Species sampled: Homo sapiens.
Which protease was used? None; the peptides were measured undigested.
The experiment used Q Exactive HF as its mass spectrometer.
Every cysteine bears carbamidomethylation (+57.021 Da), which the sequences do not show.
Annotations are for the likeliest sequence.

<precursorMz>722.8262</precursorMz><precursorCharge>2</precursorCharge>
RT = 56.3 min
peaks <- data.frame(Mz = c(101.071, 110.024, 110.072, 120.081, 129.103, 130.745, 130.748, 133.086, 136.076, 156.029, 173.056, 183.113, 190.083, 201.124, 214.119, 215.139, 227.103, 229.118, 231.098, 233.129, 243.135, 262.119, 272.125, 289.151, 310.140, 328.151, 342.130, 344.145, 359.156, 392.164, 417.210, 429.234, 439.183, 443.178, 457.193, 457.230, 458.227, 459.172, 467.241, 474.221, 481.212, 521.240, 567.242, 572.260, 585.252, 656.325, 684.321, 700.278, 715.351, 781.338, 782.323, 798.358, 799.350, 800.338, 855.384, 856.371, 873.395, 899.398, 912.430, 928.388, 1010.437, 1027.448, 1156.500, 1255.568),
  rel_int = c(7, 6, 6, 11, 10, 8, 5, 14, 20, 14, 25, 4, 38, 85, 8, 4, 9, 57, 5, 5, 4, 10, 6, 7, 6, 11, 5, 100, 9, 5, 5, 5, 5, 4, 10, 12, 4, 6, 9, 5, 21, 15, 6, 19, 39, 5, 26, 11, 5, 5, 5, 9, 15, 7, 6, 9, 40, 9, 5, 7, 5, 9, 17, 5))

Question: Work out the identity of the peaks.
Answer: 190.083 [y2], 289.151 [y3], 417.210 [y4], 873.395 [y8], 229.118 [b2], 344.145 [b3], 457.230 [b4], 572.260 [b5], 798.358 [b7], 899.398 [b8], 1156.500 [b10], 1255.568 [b11], 173.056 [y2-17], 272.125 [y3-17], 855.384 [y8-18], 856.371 [y8-17], 1010.437 [b9-18], 201.124 [a2], 429.234 [a4], 214.119 [int VN], 227.103 [int PE], 231.098 [int ET], 310.140 [int PET-18], 328.151 [int PET], 342.130 [int DPE], 359.156 [int TEQ], 443.178 [int DPET], 457.193 [int PETE], 458.227 [int TEQV], 585.252 [int PETEQ], 684.321 [int PETEQV], 101.071 [immonium Q]

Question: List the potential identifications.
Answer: DIDLDPETEQVNG
ID confidence: confident, 99%

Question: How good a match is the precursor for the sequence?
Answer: The calculated value is m/z 722.8255, and the resulting error is +0.9 ppm.

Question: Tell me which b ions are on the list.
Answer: b2, b3, b4, b5, b7, b8, b10 and b11.

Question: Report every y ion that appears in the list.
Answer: y2, y3, y4 and y8.

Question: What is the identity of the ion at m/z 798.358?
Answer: That peak, m/z 798.358, is b7: the first 7 residues (DIDLDPE), charge 1+.